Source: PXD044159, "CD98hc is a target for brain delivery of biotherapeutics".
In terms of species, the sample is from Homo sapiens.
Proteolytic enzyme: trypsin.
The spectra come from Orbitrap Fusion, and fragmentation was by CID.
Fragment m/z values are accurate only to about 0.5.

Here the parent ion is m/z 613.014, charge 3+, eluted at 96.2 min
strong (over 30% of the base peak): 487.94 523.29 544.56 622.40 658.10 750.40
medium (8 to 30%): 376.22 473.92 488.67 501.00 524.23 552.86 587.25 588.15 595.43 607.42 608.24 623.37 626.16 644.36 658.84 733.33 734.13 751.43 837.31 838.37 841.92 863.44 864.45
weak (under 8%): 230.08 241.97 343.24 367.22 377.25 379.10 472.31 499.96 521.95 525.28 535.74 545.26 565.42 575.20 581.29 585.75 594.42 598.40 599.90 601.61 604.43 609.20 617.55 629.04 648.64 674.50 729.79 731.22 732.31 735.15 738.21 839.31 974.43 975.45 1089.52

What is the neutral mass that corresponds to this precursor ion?
1836.020 Da. Working: subtract the proton mass 1.00728 from the m/z, then multiply by 3.

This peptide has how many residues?
The peptide is 11 residues long.

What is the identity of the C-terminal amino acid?
Lysine, written K.

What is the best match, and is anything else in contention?
[TMT6plex]-LEDSYHLQVFK[TMT6plex] (confidence 0.99)

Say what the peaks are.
{"y1": 376.22, "y2": 523.29, "y3": 622.40, "y4": 750.40, "y5": 863.44, "y6++": 501.00, "y8++": 626.16, "b1": 343.24, "b2": 472.31, "b3": 587.25, "b5": 837.31, "b6": 974.43, "b6++": 487.94, "b7++": 544.56, "b9++": 658.10, "b10++": 731.22, "y3-H2O": 604.43, "y4-NH3": 733.33, "y2 isotope": 524.23, "y3 isotope": 623.37, "y4 isotope": 751.43, "y5 isotope": 864.45, "b6 isotope": 975.45}

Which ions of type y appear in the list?
y1, y2, y3, y4, y5, y6 and y8.

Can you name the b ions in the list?
b1, b2, b3, b5, b6, b7, b9 and b10.

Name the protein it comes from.
Spectrin alpha chain, erythrocytic 1 (SPTA1, P02549), residues 49 to 59.